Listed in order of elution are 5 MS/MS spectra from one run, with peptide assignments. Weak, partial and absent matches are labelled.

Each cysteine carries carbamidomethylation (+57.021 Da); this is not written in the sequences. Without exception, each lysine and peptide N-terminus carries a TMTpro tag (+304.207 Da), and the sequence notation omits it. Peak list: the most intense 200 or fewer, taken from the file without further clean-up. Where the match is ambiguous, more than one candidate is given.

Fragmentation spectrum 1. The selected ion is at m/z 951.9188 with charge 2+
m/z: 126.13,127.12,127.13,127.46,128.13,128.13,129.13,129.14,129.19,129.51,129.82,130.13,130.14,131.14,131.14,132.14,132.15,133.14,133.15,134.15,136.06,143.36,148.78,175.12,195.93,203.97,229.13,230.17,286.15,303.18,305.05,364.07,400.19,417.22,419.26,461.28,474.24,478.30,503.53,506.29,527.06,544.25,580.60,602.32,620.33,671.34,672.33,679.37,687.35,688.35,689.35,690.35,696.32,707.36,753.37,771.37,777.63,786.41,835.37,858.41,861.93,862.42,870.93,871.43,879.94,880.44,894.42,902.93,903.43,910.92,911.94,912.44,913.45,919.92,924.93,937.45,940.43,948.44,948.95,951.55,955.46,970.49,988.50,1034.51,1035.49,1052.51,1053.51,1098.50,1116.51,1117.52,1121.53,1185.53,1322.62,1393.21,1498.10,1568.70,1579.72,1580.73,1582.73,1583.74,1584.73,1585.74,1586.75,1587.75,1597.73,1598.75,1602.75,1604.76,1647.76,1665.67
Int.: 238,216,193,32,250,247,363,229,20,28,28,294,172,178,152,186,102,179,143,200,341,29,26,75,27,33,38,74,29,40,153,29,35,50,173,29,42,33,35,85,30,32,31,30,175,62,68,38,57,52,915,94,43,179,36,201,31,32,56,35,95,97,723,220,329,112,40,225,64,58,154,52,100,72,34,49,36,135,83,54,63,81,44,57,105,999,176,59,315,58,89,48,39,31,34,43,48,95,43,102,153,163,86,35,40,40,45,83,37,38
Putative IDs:
1) NSNSPPS(ph)PSSM(ox)NQR - 55%
2) NSNS(ph)PPSPSSM(ox)NQR - 35%
3) NSNSPPSPS(ph)SM(ox)NQR - 5%
Marked peaks (top candidate): tag reporter (126.13), tag reporter (127.12), tag reporter (127.13), tag reporter (128.13), tag reporter (128.13), tag reporter (129.13), tag reporter (129.14), tag reporter (130.13), tag reporter (130.14), tag reporter (131.14), tag reporter (131.14), tag reporter (132.14), tag reporter (132.15), tag reporter (133.14), tag reporter (133.15), tag reporter (134.15), y1 (175.12), y2-NH3 (286.15), y2 (303.18), y3-NH3 (400.19), y3 (417.22), b1 (419.26), a2 (478.30), b2 (506.29), b3-H2O (602.32), b3 (620.33), a4 (679.37), b4-H2O (689.35), b4-H2O iso1 (690.35), b4 (707.36), y7-CH4SO (771.37), b5-H2O (786.41), y7 (835.37), parent-H3PO4++ (902.93), parent-H3PO4++ iso1 (903.43), parent-CH4SO++ (919.92), b7-H3PO4 (970.49), y10-H3PO4 (1098.50), y11-H3PO4 (1185.53)

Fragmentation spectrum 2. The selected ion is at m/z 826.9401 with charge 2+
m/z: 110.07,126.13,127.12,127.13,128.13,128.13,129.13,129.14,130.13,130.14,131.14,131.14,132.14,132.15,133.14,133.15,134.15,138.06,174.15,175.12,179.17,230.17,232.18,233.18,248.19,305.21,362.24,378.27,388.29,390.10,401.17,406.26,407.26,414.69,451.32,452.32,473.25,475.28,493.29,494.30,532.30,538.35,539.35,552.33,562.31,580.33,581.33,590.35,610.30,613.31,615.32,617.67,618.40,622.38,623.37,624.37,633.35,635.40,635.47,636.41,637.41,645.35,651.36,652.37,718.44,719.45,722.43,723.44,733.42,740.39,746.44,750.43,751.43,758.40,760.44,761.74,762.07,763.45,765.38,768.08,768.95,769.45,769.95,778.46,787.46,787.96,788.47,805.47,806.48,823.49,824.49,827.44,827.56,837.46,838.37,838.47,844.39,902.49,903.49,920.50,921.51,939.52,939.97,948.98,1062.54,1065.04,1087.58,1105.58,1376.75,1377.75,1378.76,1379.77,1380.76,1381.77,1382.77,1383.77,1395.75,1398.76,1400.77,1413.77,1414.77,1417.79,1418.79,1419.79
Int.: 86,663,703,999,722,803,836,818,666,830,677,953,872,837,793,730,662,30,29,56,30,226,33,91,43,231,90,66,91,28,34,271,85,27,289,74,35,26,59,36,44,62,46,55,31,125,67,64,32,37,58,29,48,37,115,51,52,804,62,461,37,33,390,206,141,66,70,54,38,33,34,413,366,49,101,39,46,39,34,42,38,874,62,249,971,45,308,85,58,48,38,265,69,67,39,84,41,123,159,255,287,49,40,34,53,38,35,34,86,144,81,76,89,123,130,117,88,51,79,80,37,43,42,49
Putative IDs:
1) TSSAVST(ph)PSK - 99%
Modified residues: phosphorylation on T7; Intensity explained: 72%
Marked peaks: tag reporter (126.13), tag reporter (127.12), tag reporter (127.13), tag reporter (128.13), tag reporter (128.13), tag reporter (129.13), tag reporter (129.14), tag reporter (130.13), tag reporter (130.14), tag reporter (131.14), tag reporter (131.14), tag reporter (132.14), tag reporter (132.15), tag reporter (133.14), tag reporter (133.15), tag reporter (134.15), tag ion (305.21), a1 (378.27), b1 (406.26), b1 iso1 (407.26), y1 (451.32), y1 iso1 (452.32), b2 (493.29), b2 iso1 (494.30), y2 (538.35), y2 iso1 (539.35), a3 (552.33), b3-H2O (562.31), b3 (580.33), b3 iso1 (581.33), a4 (623.37), a4 iso1 (624.37), b4-H2O (633.35), y3 (635.40), y3 iso1 (636.41), y3 iso2 (637.41), b4 (651.36), b4 iso1 (652.37), y4-H3PO4 (718.44), y4-H3PO4 iso1 (719.45), a5 (722.43), a5 iso1 (723.44), b5 (750.43), b5 iso1 (751.43), y5-H3PO4 (805.47), y5-H3PO4 iso1 (806.48), b6 (837.46), b7-H3PO4 (920.50), b7-H3PO4 iso1 (921.51)

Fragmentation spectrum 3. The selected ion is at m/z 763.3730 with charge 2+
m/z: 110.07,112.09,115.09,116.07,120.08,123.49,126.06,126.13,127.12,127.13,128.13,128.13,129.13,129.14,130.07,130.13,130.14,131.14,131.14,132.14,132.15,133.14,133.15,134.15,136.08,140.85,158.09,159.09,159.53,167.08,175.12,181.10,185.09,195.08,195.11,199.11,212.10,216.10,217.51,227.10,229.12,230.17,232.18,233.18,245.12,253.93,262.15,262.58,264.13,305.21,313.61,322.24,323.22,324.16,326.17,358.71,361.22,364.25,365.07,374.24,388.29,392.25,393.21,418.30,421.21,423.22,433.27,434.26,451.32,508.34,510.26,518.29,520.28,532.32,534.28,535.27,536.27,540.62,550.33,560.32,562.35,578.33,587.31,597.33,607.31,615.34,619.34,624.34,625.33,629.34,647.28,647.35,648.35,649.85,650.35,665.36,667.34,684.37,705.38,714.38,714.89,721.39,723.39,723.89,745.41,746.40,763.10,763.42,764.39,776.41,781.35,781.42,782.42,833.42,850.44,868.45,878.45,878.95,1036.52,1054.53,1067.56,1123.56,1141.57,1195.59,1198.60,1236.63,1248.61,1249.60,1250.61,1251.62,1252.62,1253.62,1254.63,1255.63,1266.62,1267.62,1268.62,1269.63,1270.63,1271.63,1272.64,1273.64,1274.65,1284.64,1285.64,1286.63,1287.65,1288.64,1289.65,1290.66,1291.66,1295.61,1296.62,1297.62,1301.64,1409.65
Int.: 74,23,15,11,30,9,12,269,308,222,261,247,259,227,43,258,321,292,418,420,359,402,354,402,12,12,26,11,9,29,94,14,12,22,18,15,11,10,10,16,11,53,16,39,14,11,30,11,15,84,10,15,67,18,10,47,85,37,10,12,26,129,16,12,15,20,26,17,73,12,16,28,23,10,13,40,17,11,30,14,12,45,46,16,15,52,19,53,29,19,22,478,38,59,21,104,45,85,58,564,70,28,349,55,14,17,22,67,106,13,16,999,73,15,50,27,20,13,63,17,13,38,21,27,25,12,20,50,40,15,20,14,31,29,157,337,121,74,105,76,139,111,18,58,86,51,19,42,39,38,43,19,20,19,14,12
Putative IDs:
1) SWS(ph)PPPEVSR - 99%
Modified residues: phosphorylation on S3; Intensity explained: 67%
Marked peaks: immonium R-NH3 (112.09), tag reporter (126.13), tag reporter (127.12), tag reporter (127.13), tag reporter (128.13), tag reporter (128.13), tag reporter (129.13), tag reporter (129.14), tag reporter (130.13), tag reporter (130.14), tag reporter (131.14), tag reporter (131.14), tag reporter (132.14), tag reporter (132.15), tag reporter (133.14), tag reporter (133.15), tag reporter (134.15), y1-NH3 (158.09), immonium W (159.09), y1 (175.12), int. PP (195.11), int. PE-CO (199.11), int. PE (227.10), int. EV (229.12), y2-NH3 (245.12), y2 (262.15), tag ion (305.21), int. PPE (324.16), int. PEV (326.17), y3 (361.22), a1 (364.25), b1 (392.25), int. PPPE (421.21), int. PPEV (423.22), int. PPEVS (510.26), int. PPPEV (520.28), a2 (550.33), b2-H2O (560.32), b2 (578.33), int. PPPEVS (607.31), b3-H3PO4 (647.35), b3-H3PO4 iso1 (648.35), y6-NH3 (667.34), y6 (684.37), parent-H3PO4++ (714.38), parent-H3PO4++ iso1 (714.89), y7 (781.42), y7 iso1 (782.42), y8-H3PO4 (850.44), y9-H3PO4 (1036.52), b7-H3PO4 (1067.56)

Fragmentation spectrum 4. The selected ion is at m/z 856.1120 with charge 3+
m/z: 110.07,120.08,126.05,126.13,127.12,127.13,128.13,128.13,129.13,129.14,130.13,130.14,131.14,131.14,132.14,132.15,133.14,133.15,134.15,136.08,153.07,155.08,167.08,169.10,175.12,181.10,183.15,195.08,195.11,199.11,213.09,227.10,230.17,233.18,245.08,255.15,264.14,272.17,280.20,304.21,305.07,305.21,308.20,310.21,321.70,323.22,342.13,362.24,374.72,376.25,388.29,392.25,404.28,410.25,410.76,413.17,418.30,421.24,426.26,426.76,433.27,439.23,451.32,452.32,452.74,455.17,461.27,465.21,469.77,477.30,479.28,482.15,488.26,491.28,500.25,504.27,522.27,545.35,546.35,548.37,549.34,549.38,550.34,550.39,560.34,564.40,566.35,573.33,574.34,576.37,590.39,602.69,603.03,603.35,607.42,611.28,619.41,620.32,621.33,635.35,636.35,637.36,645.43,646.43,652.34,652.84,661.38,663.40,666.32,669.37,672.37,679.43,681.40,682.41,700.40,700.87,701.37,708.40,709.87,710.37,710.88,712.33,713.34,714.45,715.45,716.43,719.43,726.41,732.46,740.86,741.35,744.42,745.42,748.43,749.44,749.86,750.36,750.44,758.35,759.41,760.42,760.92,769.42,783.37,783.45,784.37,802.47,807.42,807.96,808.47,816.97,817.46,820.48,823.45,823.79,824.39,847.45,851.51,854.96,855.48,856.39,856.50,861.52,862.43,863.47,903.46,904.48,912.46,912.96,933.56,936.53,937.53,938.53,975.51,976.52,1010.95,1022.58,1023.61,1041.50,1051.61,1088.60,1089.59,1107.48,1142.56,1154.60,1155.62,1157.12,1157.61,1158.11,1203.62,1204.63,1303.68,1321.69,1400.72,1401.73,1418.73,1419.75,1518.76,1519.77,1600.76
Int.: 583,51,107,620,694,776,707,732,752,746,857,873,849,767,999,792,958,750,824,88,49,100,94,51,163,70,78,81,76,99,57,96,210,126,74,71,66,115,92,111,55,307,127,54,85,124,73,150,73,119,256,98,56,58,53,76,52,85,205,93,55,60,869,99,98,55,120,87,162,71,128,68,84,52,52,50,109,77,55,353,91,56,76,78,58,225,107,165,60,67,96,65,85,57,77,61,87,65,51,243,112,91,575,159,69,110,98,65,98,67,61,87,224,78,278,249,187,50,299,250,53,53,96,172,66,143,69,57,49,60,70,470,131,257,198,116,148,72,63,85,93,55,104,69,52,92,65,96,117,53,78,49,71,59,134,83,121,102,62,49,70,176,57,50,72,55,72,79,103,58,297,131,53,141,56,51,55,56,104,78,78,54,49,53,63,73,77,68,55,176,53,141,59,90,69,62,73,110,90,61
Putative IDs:
1) GPTTGEGALDLSDVHS(ph)PPK - 90%
Modified residues: phosphorylation on S16; Intensity explained: 55%
Marked peaks: immonium H (110.07), tag reporter (126.13), tag reporter (127.12), tag reporter (127.13), tag reporter (128.13), tag reporter (128.13), tag reporter (129.13), tag reporter (129.14), tag reporter (130.13), tag reporter (130.14), tag reporter (131.14), tag reporter (131.14), tag reporter (132.14), tag reporter (132.15), tag reporter (133.14), tag reporter (133.15), tag reporter (134.15), tag ion (305.21), b1 (362.24), y5-H3PO4++ (426.26), y5-H3PO4++ iso1 (426.76), y1 (451.32), y1 iso1 (452.32), y2 (548.37), b3 (560.34), y3 (645.43), y3 iso1 (646.43), b4 (661.38), b5-H2O (700.40), y4-H3PO4 (714.45), y4-H3PO4 iso1 (715.45), parent-H3PO4+++ (823.45), parent-H3PO4+++ iso1 (823.79), b6 (847.45), y5-H3PO4 (851.51), b7 (904.48), b16-H3PO4++ (912.46), b16-H3PO4++ iso1 (912.96), b8 (975.51), b8 iso1 (976.52), b9 (1088.60), b9 iso1 (1089.59), b10 (1203.62), b10 iso1 (1204.63), b13 (1518.76), b13 iso1 (1519.77)

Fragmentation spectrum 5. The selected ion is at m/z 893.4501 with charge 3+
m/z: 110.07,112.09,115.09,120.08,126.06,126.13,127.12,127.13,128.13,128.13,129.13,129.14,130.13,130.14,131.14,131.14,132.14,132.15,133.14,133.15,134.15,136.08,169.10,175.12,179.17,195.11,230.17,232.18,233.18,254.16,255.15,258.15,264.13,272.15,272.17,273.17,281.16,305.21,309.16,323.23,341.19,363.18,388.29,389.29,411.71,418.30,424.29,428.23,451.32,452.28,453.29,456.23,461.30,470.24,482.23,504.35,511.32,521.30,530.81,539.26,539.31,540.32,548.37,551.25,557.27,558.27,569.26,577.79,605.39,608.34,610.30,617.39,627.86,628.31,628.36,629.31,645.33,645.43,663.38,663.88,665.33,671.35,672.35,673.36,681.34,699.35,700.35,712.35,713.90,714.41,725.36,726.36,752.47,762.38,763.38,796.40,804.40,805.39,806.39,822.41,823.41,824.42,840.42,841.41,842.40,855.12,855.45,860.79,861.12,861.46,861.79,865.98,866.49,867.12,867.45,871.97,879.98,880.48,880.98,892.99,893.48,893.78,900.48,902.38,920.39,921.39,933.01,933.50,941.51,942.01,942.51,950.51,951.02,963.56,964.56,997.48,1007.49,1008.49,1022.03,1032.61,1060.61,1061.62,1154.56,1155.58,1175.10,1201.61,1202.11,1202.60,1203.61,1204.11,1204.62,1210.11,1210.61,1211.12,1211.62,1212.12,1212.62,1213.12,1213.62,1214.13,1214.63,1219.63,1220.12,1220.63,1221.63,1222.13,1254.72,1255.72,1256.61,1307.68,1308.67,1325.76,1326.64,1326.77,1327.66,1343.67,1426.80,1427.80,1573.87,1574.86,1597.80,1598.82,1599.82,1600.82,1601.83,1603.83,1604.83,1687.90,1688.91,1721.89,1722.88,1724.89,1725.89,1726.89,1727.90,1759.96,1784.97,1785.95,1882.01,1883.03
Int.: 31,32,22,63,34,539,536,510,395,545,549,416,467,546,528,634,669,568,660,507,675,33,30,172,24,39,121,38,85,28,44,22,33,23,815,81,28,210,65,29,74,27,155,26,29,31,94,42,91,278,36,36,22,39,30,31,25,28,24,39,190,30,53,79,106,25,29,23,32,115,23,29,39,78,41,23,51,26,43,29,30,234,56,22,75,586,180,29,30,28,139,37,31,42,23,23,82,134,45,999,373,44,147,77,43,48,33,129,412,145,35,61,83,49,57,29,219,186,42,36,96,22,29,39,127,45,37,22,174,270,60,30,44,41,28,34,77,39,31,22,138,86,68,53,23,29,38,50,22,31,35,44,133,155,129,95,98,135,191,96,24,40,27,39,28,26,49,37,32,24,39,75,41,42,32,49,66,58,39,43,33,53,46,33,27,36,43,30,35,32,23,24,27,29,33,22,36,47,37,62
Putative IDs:
1) FSCPPNFTAKPPASES(ph)PR - 98%
Modified residues: phosphorylation on S16; Intensity explained: 74%
Marked peaks: immonium R-NH3 (112.09), immonium F (120.08), tag reporter (126.13), tag reporter (127.12), tag reporter (127.13), tag reporter (128.13), tag reporter (128.13), tag reporter (129.13), tag reporter (129.14), tag reporter (130.13), tag reporter (130.14), tag reporter (131.14), tag reporter (131.14), tag reporter (132.14), tag reporter (132.15), tag reporter (133.14), tag reporter (133.15), tag reporter (134.15), int. PA (169.10), y1 (175.12), int. PP (195.11), y2-H2O (254.16), y2-NH3 (255.15), y2 (272.17), y2 iso1 (273.17), tag ion (305.21), int. PPN (309.16), y3-H3PO4 (341.19), y7-H3PO4++ (363.18), y8-H3PO4++ (411.71), a1 (424.29), b1 (452.28), b1 iso1 (453.29), int. PPNF (456.23), y4-H3PO4 (470.24), int. PPASE (482.23), int. AK (504.35), a2 (511.32), b2-H2O (521.30), b2 (539.31), b2 iso1 (540.32), y5-H3PO4 (557.27), y5-H3PO4 iso1 (558.27), int. TAK (605.39), y9-H3PO4++ (627.86), y6-H3PO4 (628.31), y9-H3PO4++ iso1 (628.36), y6-H3PO4 iso1 (629.31), y10-H3PO4++ (663.38), y10-H3PO4++ iso1 (663.88), a3 (671.35), a3 iso1 (672.35), b3-H2O (681.34), b3 (699.35), b3 iso1 (700.35), y11-H3PO4++ (713.90), y11-H3PO4++ iso1 (714.41), y7-H3PO4 (725.36), y7-H3PO4 iso1 (726.36), int. FTAK (752.47), b4 (796.40), y8-H3PO4 (822.41), y8-H3PO4 iso1 (823.41), y8-H3PO4 iso2 (824.42), parent-H3PO4+++ (860.79), b10++ (879.98), b10++ iso1 (880.48), b10++ iso2 (880.98), y8-H2O (902.38), y8 (920.39), y8 iso1 (921.39), y15-H3PO4++ (941.51), y15-H3PO4++ iso1 (942.01), y15-H3PO4++ iso2 (942.51), int. PNFTAK (963.56), int. PNFTAK iso1 (964.56), b6 (1007.49), b6 iso1 (1008.49), b7 (1154.56), y9-H3PO4 (1254.72), y9-H3PO4 iso1 (1255.72), y10-H3PO4 (1325.76), b9 (1326.64), y10-H3PO4 iso1 (1326.77), b9 iso1 (1327.66), y11-H3PO4 (1426.80), y11-H3PO4 iso1 (1427.80), y12-H3PO4 (1573.87), y12-H3PO4 iso1 (1574.86), y13-H3PO4 (1687.90), y13-H3PO4 iso1 (1688.91), y14-H3PO4 (1784.97), y15-H3PO4 (1882.01)

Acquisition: Biological source: Homo sapiens. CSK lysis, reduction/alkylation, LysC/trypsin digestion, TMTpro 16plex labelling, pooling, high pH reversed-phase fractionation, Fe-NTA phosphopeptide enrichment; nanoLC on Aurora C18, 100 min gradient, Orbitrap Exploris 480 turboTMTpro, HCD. Experimental condition: strain: HEC-50B; material: cells; time: 12 days culture; extract: phosphopeptides (Fe-NTA enrichment); mixed conditions: wild type and MAPK14 knockout, 2D monolayer and 3D spheroid; fraction: 1. Digestion enzyme: trypsin. Which instrument and fragmentation? Orbitrap Exploris 480 and HCD.